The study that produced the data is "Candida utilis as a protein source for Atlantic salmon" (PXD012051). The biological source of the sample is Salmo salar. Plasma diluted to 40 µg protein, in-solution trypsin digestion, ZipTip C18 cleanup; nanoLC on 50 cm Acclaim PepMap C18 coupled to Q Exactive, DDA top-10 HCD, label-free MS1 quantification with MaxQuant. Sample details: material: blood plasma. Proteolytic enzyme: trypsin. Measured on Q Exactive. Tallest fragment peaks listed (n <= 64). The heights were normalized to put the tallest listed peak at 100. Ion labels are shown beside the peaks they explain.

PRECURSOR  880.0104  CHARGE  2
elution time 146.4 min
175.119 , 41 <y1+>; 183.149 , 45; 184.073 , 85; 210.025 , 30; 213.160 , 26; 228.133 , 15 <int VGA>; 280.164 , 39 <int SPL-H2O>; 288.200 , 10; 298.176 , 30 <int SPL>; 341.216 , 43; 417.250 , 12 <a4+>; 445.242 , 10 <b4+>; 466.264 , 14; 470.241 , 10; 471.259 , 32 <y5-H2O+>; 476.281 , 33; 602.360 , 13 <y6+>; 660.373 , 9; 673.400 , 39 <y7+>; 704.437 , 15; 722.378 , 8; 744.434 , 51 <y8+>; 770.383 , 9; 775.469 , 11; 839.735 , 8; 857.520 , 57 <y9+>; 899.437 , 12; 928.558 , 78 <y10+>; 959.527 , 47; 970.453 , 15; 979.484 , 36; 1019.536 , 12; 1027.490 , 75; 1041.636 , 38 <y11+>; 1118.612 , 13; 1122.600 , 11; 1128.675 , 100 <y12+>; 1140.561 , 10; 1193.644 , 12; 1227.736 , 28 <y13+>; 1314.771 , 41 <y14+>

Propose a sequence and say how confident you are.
{"FSPLSVSLALAALSVGAR": "very high"}